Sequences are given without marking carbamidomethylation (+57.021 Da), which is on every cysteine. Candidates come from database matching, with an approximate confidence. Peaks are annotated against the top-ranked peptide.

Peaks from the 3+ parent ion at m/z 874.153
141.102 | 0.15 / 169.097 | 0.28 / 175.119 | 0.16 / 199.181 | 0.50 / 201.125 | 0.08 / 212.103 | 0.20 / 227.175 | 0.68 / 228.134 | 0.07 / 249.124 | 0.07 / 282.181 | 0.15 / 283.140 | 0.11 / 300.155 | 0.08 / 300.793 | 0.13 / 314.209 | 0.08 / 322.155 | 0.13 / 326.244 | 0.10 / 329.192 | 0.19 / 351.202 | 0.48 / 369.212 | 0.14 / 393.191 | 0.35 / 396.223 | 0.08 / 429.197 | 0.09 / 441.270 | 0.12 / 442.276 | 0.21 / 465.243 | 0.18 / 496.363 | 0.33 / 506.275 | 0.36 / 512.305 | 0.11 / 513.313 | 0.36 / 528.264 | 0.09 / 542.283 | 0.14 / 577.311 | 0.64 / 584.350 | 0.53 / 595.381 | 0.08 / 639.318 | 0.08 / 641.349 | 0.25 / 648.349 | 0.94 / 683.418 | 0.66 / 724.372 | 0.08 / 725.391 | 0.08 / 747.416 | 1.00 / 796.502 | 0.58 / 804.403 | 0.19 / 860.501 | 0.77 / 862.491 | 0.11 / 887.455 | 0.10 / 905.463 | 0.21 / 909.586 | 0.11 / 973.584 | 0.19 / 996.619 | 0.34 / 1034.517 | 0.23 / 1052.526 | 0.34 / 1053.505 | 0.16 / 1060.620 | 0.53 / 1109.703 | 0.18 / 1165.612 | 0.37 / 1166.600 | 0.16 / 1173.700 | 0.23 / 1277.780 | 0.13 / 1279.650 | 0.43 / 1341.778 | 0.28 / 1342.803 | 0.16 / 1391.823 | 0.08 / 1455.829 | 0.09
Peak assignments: y1+ +R at 175.119; y2+ +M[+15.9949] at 322.155; y3+ +A at 393.191; y4+ +L at 506.275; y5+ +A at 577.311; y6+ +A at 648.349; y7+ +V at 747.416; y8+ +L at 860.501; y9+ +L at 973.584; y10+ +S at 1060.620; y11+ +L at 1173.700; y13+ +PA at 1341.778; y14+ +N at 1455.829; b2+ +LL at 227.175; b3+ +V at 326.244; b4+ +D at 441.270; b5+ +A at 512.305; b6+ +E at 641.349; b7+ +Y at 804.403; b8+ +T at 905.463; b9+ +F at 1052.526; b10+ +I at 1165.612; b11+ +N at 1279.650; y3-CH4SO+ at 329.192; y4-CH4SO+ at 442.276; y5-CH4SO+ at 513.313; y6-CH4SO+ at 584.350; y7-CH4SO+ at 683.418; y8-CH4SO+ at 796.502; y9-CH4SO+ at 909.586; y10-CH4SO+ at 996.619; y11-CH4SO+ at 1109.703; b8-H2O+ at 887.455; b9-H2O+ at 1034.517; a2+ at 199.181; internal-PA-CO at 141.102; internal-PA at 169.097; internal-LS at 201.125; internal-NP at 212.103; internal-IN at 228.134; internal-TF at 249.124; internal-PAL at 282.181; internal-NPA at 283.140; internal-LSL at 314.209; internal-PALS at 369.212; internal-INPA at 396.223; internal-PALSLL at 595.381
Candidates:
1. LLVDAEYTFINPALSLLVAALAM[+15.9949]R	near certain
Modified residues: oxidation on M23; Cleavages seen: 21 of 23; From protein: Hydroxyproline dehydrogenase (Prodh2, Q2V057); Location: 235-258; Organism: Rattus norvegicus; Observed mass: 2619.437 Da

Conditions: The sample material stems from Rattus norvegicus. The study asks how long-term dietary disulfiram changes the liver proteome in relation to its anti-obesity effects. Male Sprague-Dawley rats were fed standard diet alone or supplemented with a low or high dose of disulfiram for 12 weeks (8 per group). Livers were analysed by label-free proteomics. Sample details: strain: Sprague-Dawley; material: liver; treatment: none (standard diet alone); dose: 0 mg/kg body weight; medium: standard diet; time: 12 weeks. Proteins were proteolysed with trypsin. The instrument in this experiment was Q Exactive; ions were fragmented by HCD.